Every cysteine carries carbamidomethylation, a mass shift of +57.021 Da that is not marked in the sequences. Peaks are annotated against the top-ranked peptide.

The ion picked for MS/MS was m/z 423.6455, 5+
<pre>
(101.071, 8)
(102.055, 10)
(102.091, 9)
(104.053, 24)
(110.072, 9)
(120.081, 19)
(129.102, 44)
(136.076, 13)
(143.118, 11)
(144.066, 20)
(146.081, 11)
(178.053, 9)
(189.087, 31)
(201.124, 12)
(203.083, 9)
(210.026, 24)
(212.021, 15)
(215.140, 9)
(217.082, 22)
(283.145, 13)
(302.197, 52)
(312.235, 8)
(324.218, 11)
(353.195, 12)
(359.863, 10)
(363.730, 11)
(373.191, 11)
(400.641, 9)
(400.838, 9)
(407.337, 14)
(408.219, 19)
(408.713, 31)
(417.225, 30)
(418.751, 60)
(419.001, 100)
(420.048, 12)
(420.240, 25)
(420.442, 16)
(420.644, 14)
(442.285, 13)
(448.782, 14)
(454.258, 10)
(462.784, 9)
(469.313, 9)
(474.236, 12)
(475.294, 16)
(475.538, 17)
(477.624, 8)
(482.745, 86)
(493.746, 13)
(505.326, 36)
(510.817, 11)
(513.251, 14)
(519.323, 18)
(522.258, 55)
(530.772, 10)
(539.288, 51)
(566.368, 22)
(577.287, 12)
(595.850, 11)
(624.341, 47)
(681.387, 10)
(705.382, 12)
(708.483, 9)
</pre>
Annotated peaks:
- y4, 577.29
- y5 +K, 705.38
- y5++, 353.20
- y6++ +Q, 417.23
- y7++ +M, 482.75
- y8++ +L, 539.29
- y8+++, 359.86
- y10++ +GI, 624.34
- y11+++ +I, 454.26
- y17^5, 400.64
- b2 +DT, 217.08
- b9++, 462.78
- b10++ +I, 519.32
- y1-H2O, 129.10
- y6-NH3++, 408.71
- y7-NH3++, 474.24
- y8-NH3++, 530.77
- a2, 189.09
- precursor-H2O^5, 420.05
- precursor-NH3^5, 420.24
- internal LMQ, 373.19
- imm. Q, 101.07
- imm. M, 104.05
- y17^5 isotope, 400.84
- precursor-NH3^5 isotope, 420.44
- precursor-NH3^5 2nd isotope, 420.64
Peptide: DTAKKPIIGILMQKCRNK
Confidence: firm
Mods: only the fixed ones; Source protein: Gamma-glutamyl hydrolase (GGH, Q92820); Protein positions: 29-46; Residues the ladder does not order: A3-I7, C15-K18

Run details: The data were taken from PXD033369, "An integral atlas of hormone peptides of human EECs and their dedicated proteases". The sample was prepared from Homo sapiens. Sample preparation did not include digestion with a protease. Which instrument? Orbitrap Exploris 480.